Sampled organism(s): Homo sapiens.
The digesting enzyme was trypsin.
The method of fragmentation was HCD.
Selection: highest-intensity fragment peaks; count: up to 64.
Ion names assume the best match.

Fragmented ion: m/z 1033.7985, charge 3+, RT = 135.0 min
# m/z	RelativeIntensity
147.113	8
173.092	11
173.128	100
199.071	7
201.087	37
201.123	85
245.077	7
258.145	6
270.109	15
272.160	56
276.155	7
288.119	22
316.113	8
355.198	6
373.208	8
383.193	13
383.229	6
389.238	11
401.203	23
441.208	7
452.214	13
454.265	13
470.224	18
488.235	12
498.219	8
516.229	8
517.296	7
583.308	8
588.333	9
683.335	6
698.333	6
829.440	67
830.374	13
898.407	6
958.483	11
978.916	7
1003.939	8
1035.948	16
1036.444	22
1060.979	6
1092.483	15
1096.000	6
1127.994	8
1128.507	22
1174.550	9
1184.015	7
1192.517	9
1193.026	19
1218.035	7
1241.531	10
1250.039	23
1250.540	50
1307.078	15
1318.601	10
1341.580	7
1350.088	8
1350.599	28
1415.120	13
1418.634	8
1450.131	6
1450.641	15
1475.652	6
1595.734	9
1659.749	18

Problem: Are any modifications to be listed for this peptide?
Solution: Yes, the following: carbamidomethylation on C12 and oxidation on M18.

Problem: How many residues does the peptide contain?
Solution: The peptide is 29 residues long.

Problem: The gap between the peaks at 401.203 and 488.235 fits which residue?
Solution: They sit 87.032 apart, and that matches serine (S) (residue mass 87.032).

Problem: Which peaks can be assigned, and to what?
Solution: y1 +K (147.113), y2 +E (276.155), y3 +L (389.238), y4 +Q (517.296), y5 +A (588.333), y8 +PGS (829.440), y9 +E (958.483), y11 +SE (1174.550), y13 +PM[Oxidation] (1418.634), y14 +G (1475.652), y16 +PS (1659.749), y16^2 (830.374), y18^2 +C[Carbamidomethyl]H (978.916), y19^2 +N (1035.948), y20^2 +L (1092.483), y21^2 +A (1127.994), y22^2 +E (1192.517), y23^2 +D (1250.039), y25^2 +SI (1350.088), y27^2 +AE (1450.131), b2 +SL (201.123), b3 +A (272.160), b4 +E (401.203), b5 +S (488.235), y2-H2O (258.145), y19-CH4SO^2 (1003.939), y21-CH4SO^2 (1096.000), y22-NH3^2 (1184.015), y23-CH4SO^2 (1218.035), y23-NH3^2 (1241.531), y25-NH3^2 (1341.580), b4-H2O (383.193), b5-H2O (470.224), b6-H2O (583.308), b7-H2O (698.333), b9-H2O (898.407), a2 (173.128), a4 (373.208), AE-CO internal (173.092), AE internal (201.087), DE internal (245.077), AES-H2O internal (270.109), AES internal (288.119), DEA internal (316.113), PGSAQ internal (441.208), y19^2+i (1036.444), y22^2+i (1193.026), y23^2+i (1250.540), y27^2+i (1450.641)

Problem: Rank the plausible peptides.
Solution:
* SLAESIDEALNC[Carbamidomethyl]HPSGPM[Oxidation]SEEPGSAQLEK (confidence 0.99)